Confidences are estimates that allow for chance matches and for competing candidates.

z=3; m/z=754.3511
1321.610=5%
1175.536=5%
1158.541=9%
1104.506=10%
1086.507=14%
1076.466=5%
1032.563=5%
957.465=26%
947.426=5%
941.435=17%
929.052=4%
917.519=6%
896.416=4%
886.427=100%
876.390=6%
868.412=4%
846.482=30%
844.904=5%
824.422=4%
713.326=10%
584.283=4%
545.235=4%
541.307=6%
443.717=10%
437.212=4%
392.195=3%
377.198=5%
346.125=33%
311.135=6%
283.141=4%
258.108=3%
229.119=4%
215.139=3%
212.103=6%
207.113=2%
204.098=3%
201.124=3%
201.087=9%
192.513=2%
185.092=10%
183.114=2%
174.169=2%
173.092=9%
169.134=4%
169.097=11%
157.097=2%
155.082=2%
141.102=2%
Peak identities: 346.125 [y3+], 886.427 [y8+], 443.717 [y8++], 957.465 [y9+], 1086.507 [y10+], 229.119 [b2+], 941.435 [b9+], 1104.506 [b10+], 1175.536 [b11+], 868.412 [y8-H2O+], 201.124 [a2+], 141.102 [internal PA-CO], 155.082 [internal GP], 157.097 [internal PS-CO], 169.097 [internal PA], 173.092 [internal AE-CO], 185.092 [internal PS], 201.087 [internal AE], 212.103 [internal PN], 437.212 [internal PAGPN], 541.307 [internal PSRLS], 584.283 [internal PAGPNF]
Candidate sequences:
- LDPAGPNFEYAEAPSRLSPDD: 90%
Modified residues: none
Formula: C99H145N25O36
Calculated monoisotopic mass: 2260.0284 Da
Mass error: +1.4 ppm
Matched intensity: 68%
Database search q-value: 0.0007
Protein match: Lipoprotein lipase (Lpl, P11152)
Residues: 182-202

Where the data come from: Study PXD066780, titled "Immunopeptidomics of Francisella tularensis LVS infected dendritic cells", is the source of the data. Enzyme field: none; sample not digested. Run on Q Exactive.